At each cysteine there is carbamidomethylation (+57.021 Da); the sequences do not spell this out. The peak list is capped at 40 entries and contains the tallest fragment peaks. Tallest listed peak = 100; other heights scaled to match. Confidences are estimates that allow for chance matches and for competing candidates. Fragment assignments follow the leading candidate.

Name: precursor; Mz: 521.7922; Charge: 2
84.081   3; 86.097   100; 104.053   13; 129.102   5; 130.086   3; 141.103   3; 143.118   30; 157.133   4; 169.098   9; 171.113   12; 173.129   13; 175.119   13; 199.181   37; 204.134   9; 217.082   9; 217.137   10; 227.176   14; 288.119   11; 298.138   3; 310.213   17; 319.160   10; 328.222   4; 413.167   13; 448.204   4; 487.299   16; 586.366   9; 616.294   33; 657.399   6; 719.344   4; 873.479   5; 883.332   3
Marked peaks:
  204.134 y2 +GK
  319.160 y3 +D
  448.204 y4 +E
  616.294 y6 +PA
  227.176 b2 +LL
  328.222 b3 +T
  129.102 y1-H2O
  130.086 y1-NH3
  310.213 b3-H2O
  199.181 a2
  141.103 internal PA-CO
  169.098 internal PA
  298.138 internal PAE
  413.167 internal PAED
  84.081 Imm-K-NH3
  86.097 Imm-L/I
ID: LLTVPAEDGK (99%)
Mods: none
Matched intensity: 63%
Bonds covered: 6 of 9
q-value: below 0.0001
Order not shown by the fragments: P5-A6, G9-K10

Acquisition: Origin (species): Microbacterium sp. LEw-1055. The sample: strain: Viu22. The protease used was trypsin. Data were collected on Q Exactive HF.